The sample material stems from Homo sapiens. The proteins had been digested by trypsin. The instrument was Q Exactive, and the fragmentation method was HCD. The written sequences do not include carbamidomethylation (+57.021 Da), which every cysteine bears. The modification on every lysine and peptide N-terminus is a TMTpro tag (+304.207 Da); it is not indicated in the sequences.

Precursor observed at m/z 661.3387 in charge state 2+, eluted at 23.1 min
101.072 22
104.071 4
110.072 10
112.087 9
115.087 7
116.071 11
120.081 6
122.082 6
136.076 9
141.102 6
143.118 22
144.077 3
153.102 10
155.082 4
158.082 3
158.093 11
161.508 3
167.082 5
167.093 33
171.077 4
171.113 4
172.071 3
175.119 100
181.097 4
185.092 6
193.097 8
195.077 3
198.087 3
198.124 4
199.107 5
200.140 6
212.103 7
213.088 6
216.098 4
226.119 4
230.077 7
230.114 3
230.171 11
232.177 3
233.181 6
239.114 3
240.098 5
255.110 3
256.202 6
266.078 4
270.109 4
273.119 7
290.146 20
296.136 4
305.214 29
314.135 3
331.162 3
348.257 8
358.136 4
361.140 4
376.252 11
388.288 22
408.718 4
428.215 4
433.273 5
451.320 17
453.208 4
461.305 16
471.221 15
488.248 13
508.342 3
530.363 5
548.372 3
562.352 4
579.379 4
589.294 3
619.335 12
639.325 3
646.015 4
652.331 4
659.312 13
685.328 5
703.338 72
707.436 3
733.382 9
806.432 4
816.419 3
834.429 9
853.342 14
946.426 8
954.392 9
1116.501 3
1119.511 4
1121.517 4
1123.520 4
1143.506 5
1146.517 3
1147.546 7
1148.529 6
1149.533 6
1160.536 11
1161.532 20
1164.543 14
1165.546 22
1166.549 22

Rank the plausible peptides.
AGADGGTPTDR, 0.99

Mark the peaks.
Imm-R-NH3: 112.087
y1-NH3: 158.093
y1: 175.119
internal GGT-H2O: 198.087
internal GGT: 216.098
internal DGG: 230.077
y2-NH3: 273.119
y2: 290.146
tag ion: 305.214
internal PTD: 314.135
a1: 348.257
b1: 376.252
b2: 433.273
y4-NH3: 471.221
y4: 488.248
y5: 589.294
b4: 619.335
parent-H2O++: 652.331
y7-H2O: 685.328
y7: 703.338
b6: 733.382
a7: 806.432
b7-H2O: 816.419
b7: 834.429
y10: 946.426